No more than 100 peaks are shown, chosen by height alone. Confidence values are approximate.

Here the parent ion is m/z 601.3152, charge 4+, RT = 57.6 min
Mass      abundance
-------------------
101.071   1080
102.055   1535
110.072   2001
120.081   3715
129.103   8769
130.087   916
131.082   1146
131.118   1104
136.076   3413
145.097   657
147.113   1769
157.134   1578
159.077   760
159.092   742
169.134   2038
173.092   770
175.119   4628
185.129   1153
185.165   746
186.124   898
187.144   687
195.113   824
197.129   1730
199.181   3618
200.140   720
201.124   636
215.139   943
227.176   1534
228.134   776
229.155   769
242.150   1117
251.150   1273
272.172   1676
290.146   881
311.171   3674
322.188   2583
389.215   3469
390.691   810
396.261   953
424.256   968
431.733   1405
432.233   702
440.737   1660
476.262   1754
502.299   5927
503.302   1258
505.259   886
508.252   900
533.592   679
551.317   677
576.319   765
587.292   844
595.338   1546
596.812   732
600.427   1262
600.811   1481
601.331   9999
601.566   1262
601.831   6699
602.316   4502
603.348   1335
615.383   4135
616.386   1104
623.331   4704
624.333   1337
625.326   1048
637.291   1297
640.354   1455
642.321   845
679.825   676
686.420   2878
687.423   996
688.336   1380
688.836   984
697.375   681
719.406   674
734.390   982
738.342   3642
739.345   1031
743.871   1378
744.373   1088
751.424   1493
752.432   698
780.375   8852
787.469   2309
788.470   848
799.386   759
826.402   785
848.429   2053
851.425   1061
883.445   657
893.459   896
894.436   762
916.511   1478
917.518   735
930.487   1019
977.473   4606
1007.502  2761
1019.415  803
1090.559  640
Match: RFTAFKEEYEGKETALLVDR (0.99)
PTMs: none
Formula: C108H168N28O34
Calculated monoisotopic mass: 2401.2278 Da
Intensity explained: 35%
Precursor neutral mass: 2401.232 Da
Ions assigned: 175.119 (y1 +R), 290.146 (y2 +D), 389.215 (y3 +V), 195.113 (y3 2+), 502.299 (y4 +L), 615.383 (y5 +L), 686.420 (y6 +A), 787.469 (y7 +T), 916.511 (y8 +E), 551.317 (y10 2+ +GK), 697.375 (y12 2+ +YE), 476.262 (b4), 623.331 (b5 +F), 751.424 (b6 +K), 440.737 (b7 2+ +E), 505.259 (b8 2+ +E), 679.825 (b11 2+ +YEG), 743.871 (b12 2+ +K), 894.436 (b15 2+ +ETA), 431.733 (b7-H2O 2+), 799.386 (b13-H2O 2+), 595.338 (a5), 596.812 (parent-H2O 4+), 102.055 (immonium E), 120.081 (immonium F), 136.076 (immonium Y), 432.233 (b7-H2O 2+ 13C), 503.302 (y4 13C), 616.386 (y5 13C), 624.333 (b5 13C), 687.423 (y6 13C), 744.373 (b12 2+ 13C), 752.432 (b6 13C), 788.470 (y7 13C), 917.518 (y8 13C)

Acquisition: The sample material stems from Homo sapiens. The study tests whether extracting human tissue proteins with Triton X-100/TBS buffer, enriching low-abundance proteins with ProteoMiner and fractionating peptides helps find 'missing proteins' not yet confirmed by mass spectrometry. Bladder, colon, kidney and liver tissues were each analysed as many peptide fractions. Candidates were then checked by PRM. Recorded for this sample: material: bladder tissue; method: LC-MS/MS, Q Exactive HF. Enzyme used for proteolysis: trypsin. Fragmentation mode: HCD.